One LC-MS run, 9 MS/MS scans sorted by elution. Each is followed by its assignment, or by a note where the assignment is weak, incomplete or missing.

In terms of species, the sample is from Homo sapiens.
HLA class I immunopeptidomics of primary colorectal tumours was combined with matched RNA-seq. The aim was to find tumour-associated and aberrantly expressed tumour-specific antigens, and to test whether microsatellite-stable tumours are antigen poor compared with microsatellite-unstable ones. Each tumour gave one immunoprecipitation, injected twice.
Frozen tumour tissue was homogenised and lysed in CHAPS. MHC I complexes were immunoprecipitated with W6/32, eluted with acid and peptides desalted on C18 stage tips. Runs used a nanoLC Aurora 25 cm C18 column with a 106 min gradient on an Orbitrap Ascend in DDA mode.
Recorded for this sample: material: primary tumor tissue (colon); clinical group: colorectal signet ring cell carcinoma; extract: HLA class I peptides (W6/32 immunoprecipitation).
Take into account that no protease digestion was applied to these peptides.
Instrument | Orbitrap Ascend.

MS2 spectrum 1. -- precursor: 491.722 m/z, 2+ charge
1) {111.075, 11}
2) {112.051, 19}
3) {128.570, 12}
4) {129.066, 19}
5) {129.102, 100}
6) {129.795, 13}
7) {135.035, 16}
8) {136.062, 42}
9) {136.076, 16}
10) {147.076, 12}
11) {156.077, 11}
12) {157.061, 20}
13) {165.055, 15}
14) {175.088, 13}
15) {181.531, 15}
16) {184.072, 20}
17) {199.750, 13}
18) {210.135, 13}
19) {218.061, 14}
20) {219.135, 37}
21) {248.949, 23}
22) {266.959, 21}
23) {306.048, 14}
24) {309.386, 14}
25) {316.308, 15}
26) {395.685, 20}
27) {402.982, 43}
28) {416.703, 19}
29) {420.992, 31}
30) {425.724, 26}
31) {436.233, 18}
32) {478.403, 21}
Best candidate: not identified
Precursor neutral mass: 981.429 Da

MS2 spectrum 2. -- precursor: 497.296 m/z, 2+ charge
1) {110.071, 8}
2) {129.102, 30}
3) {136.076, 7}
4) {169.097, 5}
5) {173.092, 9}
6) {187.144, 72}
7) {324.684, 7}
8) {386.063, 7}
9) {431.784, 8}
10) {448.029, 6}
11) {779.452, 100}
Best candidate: no peptide assigned
Precursor neutral mass: 992.577 Da

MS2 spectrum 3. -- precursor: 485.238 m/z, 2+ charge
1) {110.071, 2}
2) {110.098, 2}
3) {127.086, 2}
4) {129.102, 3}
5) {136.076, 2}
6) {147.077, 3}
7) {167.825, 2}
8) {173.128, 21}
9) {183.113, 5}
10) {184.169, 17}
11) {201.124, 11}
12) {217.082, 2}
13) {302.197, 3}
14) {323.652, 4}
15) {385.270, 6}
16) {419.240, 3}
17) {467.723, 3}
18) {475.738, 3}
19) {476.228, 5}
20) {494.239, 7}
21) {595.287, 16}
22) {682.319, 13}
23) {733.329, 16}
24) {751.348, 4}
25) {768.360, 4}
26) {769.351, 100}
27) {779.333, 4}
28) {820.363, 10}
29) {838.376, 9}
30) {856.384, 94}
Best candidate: ISSSTSRTM
Certainty: confident
Not ruled out: nothing close
Formula: C37H68N12O16S; Explained intensity: 76%; Cleavages seen: 5 of 8; Protein: Toll-like receptor 7 (TLR7, Q9NYK1); Precursor neutral mass: 968.461 Da
Peak assignments: 173.13 = a2, 183.11 = b2-18, 201.12 = b2, 476.23 = y4-18, 494.24 = y4, 595.29 = y5, 682.32 = y6, 751.35 = y7-18, 769.35 = y7, 838.38 = y8-18, 856.38 = y8

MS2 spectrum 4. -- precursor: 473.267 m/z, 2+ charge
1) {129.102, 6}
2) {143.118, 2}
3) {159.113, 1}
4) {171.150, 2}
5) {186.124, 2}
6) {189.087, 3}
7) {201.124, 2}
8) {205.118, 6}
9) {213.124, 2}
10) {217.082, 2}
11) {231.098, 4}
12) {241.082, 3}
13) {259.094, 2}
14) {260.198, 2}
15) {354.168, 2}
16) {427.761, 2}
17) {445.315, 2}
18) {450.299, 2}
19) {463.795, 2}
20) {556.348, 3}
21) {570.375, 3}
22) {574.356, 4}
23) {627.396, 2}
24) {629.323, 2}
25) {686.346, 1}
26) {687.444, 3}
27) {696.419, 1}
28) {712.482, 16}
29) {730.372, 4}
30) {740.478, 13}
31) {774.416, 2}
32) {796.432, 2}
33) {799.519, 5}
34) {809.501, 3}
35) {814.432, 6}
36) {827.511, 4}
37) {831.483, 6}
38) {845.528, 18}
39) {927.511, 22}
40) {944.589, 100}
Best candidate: EEIEGKKI
Certainty: fairly confident
Not ruled out: nothing close
Formula: C41H72N10O15; Explained intensity: 12%; Cleavages seen: 5 of 7; Protein: Brefeldin A-inhibited guanine nucleotide-exchange protein 2 (ARFGEF2, Q9Y6D5); Precursor neutral mass: 944.519 Da
Peak assignments: 231.10 = a2, 241.08 = b2-18, 259.09 = b2, 260.20 = y2, 354.17 = b3-18, 445.32 = y4, 556.35 = y5-18, 574.36 = y5, 687.44 = y6, 814.43 = b7
Likely also present: VVRSKGLSV, charge 2, m/z 472.80; its peaks: 205.12 = y2, 570.38 = b5, 627.40 = b6, 740.48 = b7, 827.51 = b8, 845.53 = y8

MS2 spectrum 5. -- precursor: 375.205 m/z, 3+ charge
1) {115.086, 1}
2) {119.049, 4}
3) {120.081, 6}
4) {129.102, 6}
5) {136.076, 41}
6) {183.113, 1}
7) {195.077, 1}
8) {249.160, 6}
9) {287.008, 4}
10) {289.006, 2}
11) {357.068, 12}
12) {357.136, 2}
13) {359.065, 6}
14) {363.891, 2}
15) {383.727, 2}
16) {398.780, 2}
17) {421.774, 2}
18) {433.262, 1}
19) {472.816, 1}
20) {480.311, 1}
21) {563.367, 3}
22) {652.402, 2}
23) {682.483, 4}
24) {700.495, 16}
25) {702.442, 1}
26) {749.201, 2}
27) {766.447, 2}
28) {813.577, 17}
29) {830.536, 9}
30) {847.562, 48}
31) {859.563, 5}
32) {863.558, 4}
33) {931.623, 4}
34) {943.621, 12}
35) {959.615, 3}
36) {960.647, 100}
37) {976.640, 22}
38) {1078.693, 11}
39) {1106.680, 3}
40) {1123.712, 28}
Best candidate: EEVNYTKKI
Certainty: tentative
Not ruled out: nothing close
Precursor neutral mass: 1122.593 Da
Peak assignments: 136.08 = imm. Y, 383.73 = y6(2+), 433.26 = y7(2+), 652.40 = y5, 766.45 = y6

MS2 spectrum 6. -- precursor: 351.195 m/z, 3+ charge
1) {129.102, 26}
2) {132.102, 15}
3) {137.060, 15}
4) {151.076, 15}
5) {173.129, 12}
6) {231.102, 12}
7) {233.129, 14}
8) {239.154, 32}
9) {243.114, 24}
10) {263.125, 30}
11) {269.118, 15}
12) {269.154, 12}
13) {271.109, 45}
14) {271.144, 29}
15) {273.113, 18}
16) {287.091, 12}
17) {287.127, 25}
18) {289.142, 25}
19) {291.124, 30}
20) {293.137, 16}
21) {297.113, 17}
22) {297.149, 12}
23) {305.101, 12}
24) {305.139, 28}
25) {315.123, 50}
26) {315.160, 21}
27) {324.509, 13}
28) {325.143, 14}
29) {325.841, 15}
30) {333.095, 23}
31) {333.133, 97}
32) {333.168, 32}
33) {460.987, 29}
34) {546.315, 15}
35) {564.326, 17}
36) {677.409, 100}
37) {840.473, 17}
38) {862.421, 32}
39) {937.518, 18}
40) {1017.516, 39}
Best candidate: no confident match
Precursor neutral mass: 1050.563 Da

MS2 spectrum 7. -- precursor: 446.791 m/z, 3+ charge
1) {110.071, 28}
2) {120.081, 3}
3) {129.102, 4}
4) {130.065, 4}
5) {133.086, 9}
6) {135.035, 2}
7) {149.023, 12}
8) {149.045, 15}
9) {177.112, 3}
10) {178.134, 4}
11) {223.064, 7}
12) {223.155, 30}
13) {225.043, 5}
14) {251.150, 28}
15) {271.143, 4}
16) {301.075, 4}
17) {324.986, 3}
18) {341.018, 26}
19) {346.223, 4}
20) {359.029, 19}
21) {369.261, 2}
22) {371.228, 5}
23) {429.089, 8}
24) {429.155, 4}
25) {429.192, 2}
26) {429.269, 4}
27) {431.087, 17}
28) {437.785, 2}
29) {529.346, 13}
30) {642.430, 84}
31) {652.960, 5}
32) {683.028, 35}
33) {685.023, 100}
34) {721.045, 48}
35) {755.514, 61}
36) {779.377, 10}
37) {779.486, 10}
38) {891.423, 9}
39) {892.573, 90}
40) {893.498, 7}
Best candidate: unidentified
Precursor neutral mass: 1337.351 Da

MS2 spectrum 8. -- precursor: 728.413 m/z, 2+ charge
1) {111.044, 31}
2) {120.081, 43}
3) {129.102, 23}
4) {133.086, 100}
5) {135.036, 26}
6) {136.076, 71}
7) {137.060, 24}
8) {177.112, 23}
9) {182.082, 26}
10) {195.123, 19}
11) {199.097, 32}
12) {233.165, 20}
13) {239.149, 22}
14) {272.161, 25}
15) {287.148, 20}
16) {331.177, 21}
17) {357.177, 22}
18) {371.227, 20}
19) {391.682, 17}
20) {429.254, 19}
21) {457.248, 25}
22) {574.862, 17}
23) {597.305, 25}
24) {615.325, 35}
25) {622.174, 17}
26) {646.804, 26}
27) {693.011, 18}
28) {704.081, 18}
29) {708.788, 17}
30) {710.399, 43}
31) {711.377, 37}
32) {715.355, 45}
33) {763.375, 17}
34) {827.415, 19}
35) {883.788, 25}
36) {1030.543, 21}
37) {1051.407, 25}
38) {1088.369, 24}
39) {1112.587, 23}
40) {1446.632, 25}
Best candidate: unidentified
Precursor neutral mass: 1454.811 Da

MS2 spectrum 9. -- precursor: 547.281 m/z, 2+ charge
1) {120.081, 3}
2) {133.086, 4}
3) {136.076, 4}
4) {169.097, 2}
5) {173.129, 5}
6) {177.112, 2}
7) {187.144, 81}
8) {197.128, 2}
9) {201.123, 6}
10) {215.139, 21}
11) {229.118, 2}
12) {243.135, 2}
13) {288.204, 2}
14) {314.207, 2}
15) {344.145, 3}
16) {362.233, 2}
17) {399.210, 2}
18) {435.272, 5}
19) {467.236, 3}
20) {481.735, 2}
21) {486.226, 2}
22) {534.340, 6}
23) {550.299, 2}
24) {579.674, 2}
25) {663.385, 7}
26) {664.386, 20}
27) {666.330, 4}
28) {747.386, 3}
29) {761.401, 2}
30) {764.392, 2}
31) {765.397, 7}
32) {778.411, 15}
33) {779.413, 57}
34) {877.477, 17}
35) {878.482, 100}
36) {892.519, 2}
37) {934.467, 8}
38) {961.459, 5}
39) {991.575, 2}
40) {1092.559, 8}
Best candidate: DTVDDLFRL
Certainty: fairly confident
Not ruled out: nothing close
Formula: C48H76N12O17; Explained intensity: 12%; Cleavages seen: 6 of 8; Protein: Transportin-3 (TNPO3, Q9Y5L0); Precursor neutral mass: 1092.547 Da
Peak assignments: 120.08 = imm. F, 288.20 = y2, 435.27 = y3, 481.74 = b8(2+), 663.39 = y5, 778.41 = y6, 877.48 = y7